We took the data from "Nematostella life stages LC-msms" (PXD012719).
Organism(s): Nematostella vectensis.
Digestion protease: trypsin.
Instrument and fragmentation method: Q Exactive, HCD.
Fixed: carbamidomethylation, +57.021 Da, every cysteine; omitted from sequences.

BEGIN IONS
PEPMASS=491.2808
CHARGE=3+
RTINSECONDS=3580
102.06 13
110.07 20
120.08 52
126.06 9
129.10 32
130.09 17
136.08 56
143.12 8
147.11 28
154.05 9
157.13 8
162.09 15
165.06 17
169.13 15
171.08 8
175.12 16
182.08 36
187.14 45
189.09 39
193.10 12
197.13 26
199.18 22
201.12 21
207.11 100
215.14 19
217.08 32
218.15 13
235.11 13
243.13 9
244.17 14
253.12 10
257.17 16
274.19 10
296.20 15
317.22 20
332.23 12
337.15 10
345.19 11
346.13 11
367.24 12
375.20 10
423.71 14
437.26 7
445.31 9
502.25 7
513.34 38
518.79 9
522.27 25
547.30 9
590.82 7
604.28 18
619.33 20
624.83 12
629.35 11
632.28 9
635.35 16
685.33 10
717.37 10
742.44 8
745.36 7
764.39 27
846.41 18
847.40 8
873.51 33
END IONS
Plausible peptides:
1) TIHHDLELPVVAK 99%
Mods: none
Elemental formula: C67H110N18O19
Theoretical neutral mass: 1470.8195 Da
Precursor mass error: +0.8 ppm
Intensity explained: 34%
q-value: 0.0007
Protein: Mitochondrial carrier protein (NEMVEDRAFT_v1g128500, A7SR69)
Position in protein: 190-202
Precursor neutral mass: 1470.821 Da
Peptide ends: one end was not made by the enzyme
Order taken from the database: T1-I2, H3-D5, P9-V10
Ion assignments:
187.14	a2
513.34	y5
129.10	y1-H2O
147.11	y1
197.13	b2-H2O
201.12	y2-NH3
110.07	immonium H
317.22	y3
215.14	b2
846.41	b7
604.28	b5
130.09	y1-NH3
257.17	y5(2+)
296.20	internal PVV
423.71	b7(2+)
218.15	y2
102.06	immonium E
367.24	internal PVVA
629.35	y11(2+)
717.37	b6